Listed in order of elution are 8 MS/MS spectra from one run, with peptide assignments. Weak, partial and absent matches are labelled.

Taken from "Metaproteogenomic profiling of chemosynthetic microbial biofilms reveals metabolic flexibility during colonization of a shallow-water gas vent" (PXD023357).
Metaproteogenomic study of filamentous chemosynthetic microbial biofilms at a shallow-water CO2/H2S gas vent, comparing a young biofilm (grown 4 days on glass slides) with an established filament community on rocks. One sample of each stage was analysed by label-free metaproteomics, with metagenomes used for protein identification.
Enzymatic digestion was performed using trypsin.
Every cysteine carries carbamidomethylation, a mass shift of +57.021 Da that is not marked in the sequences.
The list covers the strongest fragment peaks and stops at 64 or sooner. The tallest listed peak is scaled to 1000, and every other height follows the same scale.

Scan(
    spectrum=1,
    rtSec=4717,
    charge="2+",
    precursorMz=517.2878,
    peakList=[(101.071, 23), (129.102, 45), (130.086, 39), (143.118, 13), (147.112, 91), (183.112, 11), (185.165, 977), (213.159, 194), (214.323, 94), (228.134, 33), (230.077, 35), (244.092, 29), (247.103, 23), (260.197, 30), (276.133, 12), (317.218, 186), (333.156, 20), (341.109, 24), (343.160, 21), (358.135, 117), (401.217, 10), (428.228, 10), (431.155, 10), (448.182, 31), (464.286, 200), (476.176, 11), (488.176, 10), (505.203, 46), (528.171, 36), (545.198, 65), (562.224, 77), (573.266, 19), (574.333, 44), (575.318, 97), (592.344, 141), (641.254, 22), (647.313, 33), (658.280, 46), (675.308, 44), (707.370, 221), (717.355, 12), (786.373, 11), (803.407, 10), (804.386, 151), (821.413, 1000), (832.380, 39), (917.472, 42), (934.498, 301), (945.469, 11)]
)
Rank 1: unidentified

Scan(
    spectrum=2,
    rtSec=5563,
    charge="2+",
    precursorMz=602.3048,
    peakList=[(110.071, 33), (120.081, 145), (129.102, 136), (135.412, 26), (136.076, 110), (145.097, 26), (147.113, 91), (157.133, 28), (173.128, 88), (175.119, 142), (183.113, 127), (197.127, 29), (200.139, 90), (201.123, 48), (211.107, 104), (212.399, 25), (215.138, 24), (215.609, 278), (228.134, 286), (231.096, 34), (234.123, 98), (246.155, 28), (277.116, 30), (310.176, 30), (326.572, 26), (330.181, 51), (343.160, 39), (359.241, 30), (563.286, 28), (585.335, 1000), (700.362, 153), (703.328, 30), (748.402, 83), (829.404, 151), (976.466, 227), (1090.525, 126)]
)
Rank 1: unidentified

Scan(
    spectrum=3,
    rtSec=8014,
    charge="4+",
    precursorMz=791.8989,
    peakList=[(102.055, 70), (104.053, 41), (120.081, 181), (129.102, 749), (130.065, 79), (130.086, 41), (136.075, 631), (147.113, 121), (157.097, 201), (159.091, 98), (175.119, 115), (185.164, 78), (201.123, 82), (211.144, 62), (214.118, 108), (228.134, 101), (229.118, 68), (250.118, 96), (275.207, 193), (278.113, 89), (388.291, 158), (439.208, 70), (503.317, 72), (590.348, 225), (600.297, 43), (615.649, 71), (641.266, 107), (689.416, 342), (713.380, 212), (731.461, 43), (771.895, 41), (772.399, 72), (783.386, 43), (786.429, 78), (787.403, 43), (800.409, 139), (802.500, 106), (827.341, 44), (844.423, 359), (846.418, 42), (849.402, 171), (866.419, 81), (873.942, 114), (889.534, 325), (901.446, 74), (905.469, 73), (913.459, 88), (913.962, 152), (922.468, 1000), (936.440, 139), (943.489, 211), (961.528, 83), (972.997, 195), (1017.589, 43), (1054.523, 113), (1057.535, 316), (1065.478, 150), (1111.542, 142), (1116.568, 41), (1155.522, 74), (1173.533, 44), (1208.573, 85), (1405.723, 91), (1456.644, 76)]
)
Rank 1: GVAEEDIMINYTPFGHADWQSIVSDIKK via the M+1 peak
Match confidence: 85%
Alternatives: GVAEEDIMIN(deam)YTPFGHADWQSIVSDIKK, 5%
Matched intensity: 44% | Cleavages seen: 11 of 27
Fragment annotation (top candidate): 147.11 (y1+ +K) | 275.21 (y2+ +K) | 388.29 (y3+ +I) | 503.32 (y4+ +D) | 590.35 (y5+ +S) | 689.42 (y6+ +V) | 802.50 (y7+ +I) | 889.53 (y8+ +S) | 1017.59 (y9+ +Q) | 157.10 (b2+ +GV) | 228.13 (b3+ +A) | 130.09 (y1-NH3+) | 905.47 (y16-H2O++) | 129.10 (a2+) | 201.12 (SI internal) | 229.12 (DI internal) | 250.12 (NY-CO internal) | 278.11 (NY internal) | 439.21 (PFGH internal) | 102.06 (immonium E) | 104.05 (immonium M) | 120.08 (immonium F) | 136.08 (immonium Y) | 159.09 (immonium W)

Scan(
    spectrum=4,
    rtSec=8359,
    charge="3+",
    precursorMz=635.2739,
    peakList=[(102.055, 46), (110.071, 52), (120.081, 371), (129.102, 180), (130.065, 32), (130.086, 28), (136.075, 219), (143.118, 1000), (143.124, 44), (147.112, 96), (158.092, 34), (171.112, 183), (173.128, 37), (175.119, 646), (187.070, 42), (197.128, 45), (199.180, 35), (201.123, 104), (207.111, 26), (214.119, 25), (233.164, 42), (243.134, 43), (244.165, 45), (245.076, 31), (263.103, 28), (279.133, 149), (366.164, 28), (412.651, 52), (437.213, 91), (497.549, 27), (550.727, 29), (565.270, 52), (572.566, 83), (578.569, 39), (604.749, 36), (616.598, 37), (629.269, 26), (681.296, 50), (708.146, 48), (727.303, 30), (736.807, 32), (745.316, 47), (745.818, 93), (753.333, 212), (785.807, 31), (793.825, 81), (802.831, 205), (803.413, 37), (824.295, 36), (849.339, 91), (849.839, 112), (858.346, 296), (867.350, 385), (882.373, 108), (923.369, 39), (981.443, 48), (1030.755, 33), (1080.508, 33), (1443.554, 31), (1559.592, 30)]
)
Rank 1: GIEDELEVVEGMQFDR, carrying a calcium ion in place of two protons (+37.947 Da) at an undetermined site
Match confidence: 90%
Fragment annotation: 175.12 (y1+ +R) | 437.21 (y3+ +FD) | 565.27 (y4+ +Q) | 753.33 (y6+ +GM) | 882.37 (y7+ +E) | 981.44 (y8+ +V) | 1080.51 (y9+ +V) | 745.32 (y12++ +E(ca)LE) | 802.83 (y13++ +D) | 867.35 (y14++ +E) | 578.57 (y14+++) | 171.11 (b2+ +GI) | 824.30 (b7+) | 923.37 (b8+ +V) | 158.09 (y1-NH3+) | 736.81 (y12-NH3++) | 793.83 (y13-H2O++) | 858.35 (y14-H2O++) | 143.12 (a2+) | 629.27 (precursor-H2O+++) | 187.07 (EG internal) | 243.13 (IE internal) | 245.08 (ED internal) | 263.10 (FD internal) | 102.06 (immonium E) | 120.08 (immonium F)

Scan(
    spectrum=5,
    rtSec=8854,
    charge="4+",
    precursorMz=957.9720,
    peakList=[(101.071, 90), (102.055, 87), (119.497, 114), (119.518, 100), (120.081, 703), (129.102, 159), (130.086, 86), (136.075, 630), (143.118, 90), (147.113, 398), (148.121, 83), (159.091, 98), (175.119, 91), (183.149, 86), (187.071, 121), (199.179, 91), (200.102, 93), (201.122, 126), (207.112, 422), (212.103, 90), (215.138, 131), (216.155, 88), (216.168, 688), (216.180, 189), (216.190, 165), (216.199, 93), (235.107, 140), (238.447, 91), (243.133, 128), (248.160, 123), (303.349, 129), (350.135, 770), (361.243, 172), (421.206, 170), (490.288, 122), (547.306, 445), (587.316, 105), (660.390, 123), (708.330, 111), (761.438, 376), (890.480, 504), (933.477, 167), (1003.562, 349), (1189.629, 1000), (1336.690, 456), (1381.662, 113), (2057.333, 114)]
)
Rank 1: AYDVSFSLGDGLRPGSLADANDAAQFGELETLGELTK via the M+1 peak
Match confidence: 90%
Matched intensity: 74% | Cleavages seen: 14 of 36
Fragment annotation: 147.11 (y1+ +K) | 248.16 (y2+ +T) | 361.24 (y3+ +L) | 490.29 (y4+ +E) | 547.31 (y5+ +G) | 660.39 (y6+ +L) | 761.44 (y7+ +T) | 890.48 (y8+ +E) | 1003.56 (y9+ +L) | 1189.63 (y11+ +GE) | 1336.69 (y12+ +F) | 235.11 (b2+ +AY) | 350.14 (b3+ +D) | 1381.66 (b13+) | 129.10 (y1-H2O+) | 130.09 (y1-NH3+) | 207.11 (a2+) | 187.07 (AD internal) | 200.10 (AQ internal) | 201.12 (SL internal) | 215.14 (TL internal) | 243.13 (EL internal) | 421.21 (VSFS internal) | 101.07 (immonium Q) | 102.06 (immonium E) | 120.08 (immonium F) | 136.08 (immonium Y)

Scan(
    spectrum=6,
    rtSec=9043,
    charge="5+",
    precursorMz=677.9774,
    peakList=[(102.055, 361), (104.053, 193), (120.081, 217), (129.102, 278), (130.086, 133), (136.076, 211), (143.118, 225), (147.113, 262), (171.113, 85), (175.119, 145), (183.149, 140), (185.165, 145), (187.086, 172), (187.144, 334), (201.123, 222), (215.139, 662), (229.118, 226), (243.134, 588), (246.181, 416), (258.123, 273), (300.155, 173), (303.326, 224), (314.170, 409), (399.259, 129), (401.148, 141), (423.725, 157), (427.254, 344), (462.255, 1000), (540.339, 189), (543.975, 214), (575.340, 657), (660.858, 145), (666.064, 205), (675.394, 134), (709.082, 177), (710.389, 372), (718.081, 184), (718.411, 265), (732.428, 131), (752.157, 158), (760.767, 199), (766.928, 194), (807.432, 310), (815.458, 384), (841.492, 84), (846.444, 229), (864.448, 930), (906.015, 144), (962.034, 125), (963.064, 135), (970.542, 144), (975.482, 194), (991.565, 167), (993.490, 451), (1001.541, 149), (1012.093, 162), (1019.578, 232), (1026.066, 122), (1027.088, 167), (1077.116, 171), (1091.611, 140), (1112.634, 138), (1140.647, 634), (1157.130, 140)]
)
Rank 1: IEAIIKPFKLEDVKDALVEAGIEGMTISEVK
Match confidence: 90%
Error: +1.2 ppm | Matched intensity: 65% | Cleavages seen: 15 of 30
Fragment annotation: 147.11 (y1+ +K) | 246.18 (y2+ +V) | 462.26 (y4+ +SE) | 575.34 (y5+ +I) | 807.43 (y7+ +MT) | 864.45 (y8+ +G) | 993.49 (y9+ +E) | 243.13 (b2+ +IE) | 314.17 (b3+ +A) | 427.25 (b4+ +I) | 540.34 (b5+ +I) | 906.02 (b16++) | 1012.09 (b18++ +LV) | 718.08 (b19+++ +E) | 1140.65 (b21++ +AG) | 760.77 (b21+++) | 129.10 (y1-H2O+) | 130.09 (y1-NH3+) | 846.44 (y8-H2O+) | 423.73 (y8-H2O++) | 975.48 (y9-H2O+) | 215.14 (a2+) | 399.26 (a4+) | 143.12 (GI-CO internal) | 171.11 (GI internal) | 201.12 (IS internal) | 229.12 (VE internal) | 300.16 (DAL internal) | 102.06 (immonium E) | 104.05 (immonium M) | 120.08 (immonium F) | 718.41 (b19+++ iso1)

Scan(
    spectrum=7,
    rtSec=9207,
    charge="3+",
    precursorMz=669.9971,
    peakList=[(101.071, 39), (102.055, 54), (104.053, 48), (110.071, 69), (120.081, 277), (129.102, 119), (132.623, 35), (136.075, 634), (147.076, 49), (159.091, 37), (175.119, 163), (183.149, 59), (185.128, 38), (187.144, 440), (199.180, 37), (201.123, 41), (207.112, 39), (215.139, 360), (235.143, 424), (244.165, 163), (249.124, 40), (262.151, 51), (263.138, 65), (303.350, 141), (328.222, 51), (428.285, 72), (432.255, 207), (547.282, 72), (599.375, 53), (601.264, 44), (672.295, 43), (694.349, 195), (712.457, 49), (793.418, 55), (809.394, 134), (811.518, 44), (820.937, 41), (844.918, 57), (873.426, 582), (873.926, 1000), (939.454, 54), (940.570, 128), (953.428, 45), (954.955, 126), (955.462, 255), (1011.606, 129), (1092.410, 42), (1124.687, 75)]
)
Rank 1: VYGAGELVGAFEVFDAVSR + a sodium ion in place of a proton (+21.982 Da) (site open)
Match confidence: 90%
Fragment annotation: 175.12 (y1+ +R) | 262.15 (y2+ +S) | 432.26 (y4+ +AV) | 547.28 (y5+ +D) | 694.35 (y6+ +F) | 793.42 (y7+ +V) | 809.39 (y15++) | 844.92 (y16++ +A) | 873.43 (y17++ +G) | 954.96 (y18++ +Y) | 263.14 (b2+ +VY) | 939.45 (b10+) | 235.14 (a2+) | 102.06 (immonium E) | 120.08 (immonium F) | 136.08 (immonium Y) | 873.93 (y17++ iso1) | 955.46 (y18++ iso1)

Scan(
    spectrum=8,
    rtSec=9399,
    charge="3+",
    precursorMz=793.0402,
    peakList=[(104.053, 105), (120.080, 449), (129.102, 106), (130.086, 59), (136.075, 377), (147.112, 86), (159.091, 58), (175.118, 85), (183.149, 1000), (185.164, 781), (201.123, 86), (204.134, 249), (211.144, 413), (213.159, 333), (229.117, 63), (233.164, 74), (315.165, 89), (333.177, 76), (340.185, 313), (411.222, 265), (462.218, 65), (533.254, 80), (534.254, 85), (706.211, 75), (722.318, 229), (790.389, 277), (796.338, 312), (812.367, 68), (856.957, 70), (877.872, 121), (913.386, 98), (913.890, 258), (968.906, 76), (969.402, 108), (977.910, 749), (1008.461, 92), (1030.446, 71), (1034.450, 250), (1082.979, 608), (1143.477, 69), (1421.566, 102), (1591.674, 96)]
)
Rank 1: VLPIEAYGIEMMSMGSLAEEGK plus a sodium ion in place of a proton (+21.982 Da), site not determined
Match confidence: 90%
Fragment annotation: 147.11 (y1+ +K) | 204.13 (y2+ +G) | 333.18 (y3+ +E) | 462.22 (y4+ +E) | 533.25 (y5+ +A) | 790.39 (y8+ +GSL) | 1008.46 (y10+ +SM) | 1421.57 (y13+ +E(na)MM) | 1591.67 (y15+ +GI) | 796.34 (y15++) | 877.87 (y16++ +Y) | 913.39 (y17++ +A) | 977.91 (y18++ +E) | 1034.45 (y19++ +I) | 1082.98 (y20++ +P) | 722.32 (y20+++) | 213.16 (b2+ +VL) | 129.10 (y1-H2O+) | 130.09 (y1-NH3+) | 315.17 (y3-H2O+) | 968.91 (y18-H2O++) | 969.40 (y18-NH3++) | 185.16 (a2+) | 183.15 (LP-CO internal) | 201.12 (SL internal) | 211.14 (LP internal) | 340.19 (PIE internal) | 411.22 (PIEA internal) | 104.05 (immonium M) | 136.08 (immonium Y)